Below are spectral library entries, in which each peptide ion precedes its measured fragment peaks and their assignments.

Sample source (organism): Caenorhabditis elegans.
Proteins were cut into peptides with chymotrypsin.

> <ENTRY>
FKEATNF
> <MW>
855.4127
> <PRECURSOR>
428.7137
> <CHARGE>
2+
mz 102.055 intensity 39 <Imm-E>
mz 120.081 intensity 1000 <Imm-F>
mz 129.102 intensity 506
mz 132.102 intensity 45
mz 157.097 intensity 25
mz 157.134 intensity 184
mz 165.055 intensity 185
mz 166.087 intensity 286 <y1>
mz 173.092 intensity 30
mz 173.129 intensity 39
mz 182.081 intensity 200
mz 182.129 intensity 705
mz 185.092 intensity 25
mz 185.129 intensity 90
mz 200.071 intensity 37
mz 201.124 intensity 31
mz 210.124 intensity 383
mz 216.098 intensity 36
mz 216.135 intensity 99
mz 219.134 intensity 149
mz 221.093 intensity 41
mz 228.171 intensity 44
mz 240.135 intensity 49
mz 245.093 intensity 25
mz 246.077 intensity 64
mz 247.108 intensity 130
mz 257.198 intensity 55
mz 263.103 intensity 47 <y2-NH3>
mz 265.119 intensity 81
mz 266.150 intensity 28
mz 268.130 intensity 24
mz 271.145 intensity 271
mz 276.171 intensity 111 <b2>
mz 280.130 intensity 37 <y2>
mz 284.124 intensity 38
mz 285.193 intensity 55
mz 286.140 intensity 41
mz 297.156 intensity 149
mz 313.187 intensity 90
mz 315.167 intensity 73
mz 318.145 intensity 38
mz 356.266 intensity 32
mz 357.177 intensity 65
mz 365.219 intensity 31
mz 387.203 intensity 27 <b3-H2O>
mz 405.214 intensity 101 <b3>
mz 410.241 intensity 56
mz 412.219 intensity 36
mz 440.215 intensity 26
mz 466.266 intensity 74
mz 476.251 intensity 55 <b4>
mz 488.251 intensity 24
mz 527.246 intensity 26
mz 541.277 intensity 97
mz 549.304 intensity 24 <a5>
mz 559.288 intensity 168 <b5-H2O>
mz 575.315 intensity 46
mz 577.299 intensity 44 <b5>
mz 630.361 intensity 55
mz 646.320 intensity 32
mz 672.369 intensity 59
mz 674.316 intensity 28 <b6-NH3>
mz 692.327 intensity 73 <y6-NH3>
mz 742.286 intensity 25
$$$$
P(correct): 0.99

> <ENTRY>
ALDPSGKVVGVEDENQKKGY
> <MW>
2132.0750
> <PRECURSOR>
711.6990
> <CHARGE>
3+
mz 157.133 intensity 1000 <a2>
mz 182.081 intensity 171 <y1>
mz 185.092 intensity 252 <internal PS>
mz 185.128 intensity 604 <b2>
mz 213.087 intensity 124 <internal DP>
mz 229.118 intensity 115 <internal LD>
mz 230.113 intensity 258
mz 242.114 intensity 123 <internal PSG>
mz 242.186 intensity 168
mz 244.093 intensity 145 <internal EN>
mz 257.197 intensity 155 <internal KK>
mz 258.108 intensity 114
mz 269.112 intensity 176
mz 273.155 intensity 170 <internal SGK>
mz 286.139 intensity 192 <internal GVE>
mz 300.155 intensity 256 <b3>
mz 313.113 intensity 150
mz 367.197 intensity 272 <y3>
mz 370.208 intensity 307 <internal PSGK>
mz 372.223 intensity 181 <internal SGKV>
mz 373.171 intensity 160
mz 404.215 intensity 146
mz 429.694 intensity 119
mz 438.698 intensity 498
mz 451.265 intensity 272
mz 469.276 intensity 226 <internal PSGKV>
mz 484.196 intensity 126
mz 485.235 intensity 141
mz 494.214 intensity 123
mz 495.291 intensity 247 <y4>
mz 503.218 intensity 255
mz 523.996 intensity 121
mz 543.749 intensity 142
mz 544.271 intensity 164
mz 562.282 intensity 150
mz 568.344 intensity 254 <internal PSGKVV>
mz 583.272 intensity 172
mz 599.257 intensity 122
mz 606.317 intensity 134 <y5-NH3>
mz 625.367 intensity 150
mz 639.345 intensity 119
mz 650.307 intensity 179
mz 659.308 intensity 153
mz 683.337 intensity 201 <y12++>
mz 690.340 intensity 380 <b14-NH3++>
mz 694.305 intensity 268
mz 724.432 intensity 149
mz 768.426 intensity 159 <b8>
mz 803.423 intensity 266
mz 866.433 intensity 140 <y7>
mz 968.502 intensity 159
mz 981.460 intensity 205 <y8>
mz 1005.427 intensity 118
mz 1028.504 intensity 157
mz 1110.503 intensity 301 <y9>
mz 1127.565 intensity 118
mz 1184.581 intensity 155
mz 1193.540 intensity 152
mz 1266.592 intensity 441 <y11>
mz 1365.659 intensity 308 <y12>
mz 1464.722 intensity 156 <y13>
mz 1649.842 intensity 134 <y15>
mz 1736.870 intensity 167 <y16>
mz 1833.928 intensity 474 <y17>
$$$$
P(correct): 0.99